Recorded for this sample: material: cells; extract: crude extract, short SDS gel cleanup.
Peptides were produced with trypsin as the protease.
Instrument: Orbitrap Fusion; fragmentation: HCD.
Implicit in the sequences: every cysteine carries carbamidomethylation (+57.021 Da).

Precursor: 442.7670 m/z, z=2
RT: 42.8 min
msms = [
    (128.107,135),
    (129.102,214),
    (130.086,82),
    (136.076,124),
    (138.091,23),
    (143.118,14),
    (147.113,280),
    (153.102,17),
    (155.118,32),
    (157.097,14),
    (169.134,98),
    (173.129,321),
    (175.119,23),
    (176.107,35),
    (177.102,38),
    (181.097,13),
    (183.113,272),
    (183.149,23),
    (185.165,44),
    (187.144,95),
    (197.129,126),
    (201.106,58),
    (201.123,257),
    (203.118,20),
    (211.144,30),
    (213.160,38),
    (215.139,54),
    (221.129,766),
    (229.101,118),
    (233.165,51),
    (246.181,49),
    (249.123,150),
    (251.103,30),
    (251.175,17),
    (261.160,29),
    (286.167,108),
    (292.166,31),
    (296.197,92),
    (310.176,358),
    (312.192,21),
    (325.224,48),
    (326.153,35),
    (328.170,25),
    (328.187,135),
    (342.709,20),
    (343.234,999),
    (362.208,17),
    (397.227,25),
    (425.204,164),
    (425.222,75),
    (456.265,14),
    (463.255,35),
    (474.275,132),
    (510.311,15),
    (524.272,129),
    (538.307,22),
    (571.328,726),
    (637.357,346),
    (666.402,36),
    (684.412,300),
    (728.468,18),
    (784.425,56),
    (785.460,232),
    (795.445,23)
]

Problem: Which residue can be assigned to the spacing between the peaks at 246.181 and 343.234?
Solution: The residue mass of proline (P) is 97.053, which matches the gap of 97.053.

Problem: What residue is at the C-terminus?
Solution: K, lysine.

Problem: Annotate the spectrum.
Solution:
147.11  y1+ +K
246.18  y2+ +V
343.23  y3+ +P
474.28  y4+ +M
571.33  y5+ +P
286.17  y5++
684.41  y6+ +L
342.71  y6++
785.46  y7+ +T
201.12  b2+ +VT
129.10  y1-H2O+
130.09  y1-NH3+
325.22  y3-H2O+
456.27  y4-H2O+
183.11  b2-H2O+
296.20  b3-H2O+
173.13  a2+
169.13  internal PV-CO
183.15  internal LP-CO
187.14  internal TL-CO
197.13  internal PV
201.11  internal PM-CO
211.14  internal LP
215.14  internal TL
229.10  internal PM
312.19  internal TLP
326.15  internal PMP
328.17  internal MPV
425.22  internal PMPV

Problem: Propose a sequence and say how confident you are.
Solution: VTLPMPVK
Reliability: 0.99
Likely co-fragmented peptide: TFLVDYK [z=2] - b2+ 249.12, y2+ 310.18, b3+ 362.21, y3+ 425.20, y4+ 524.27, y5+ 637.36, y6+ 784.43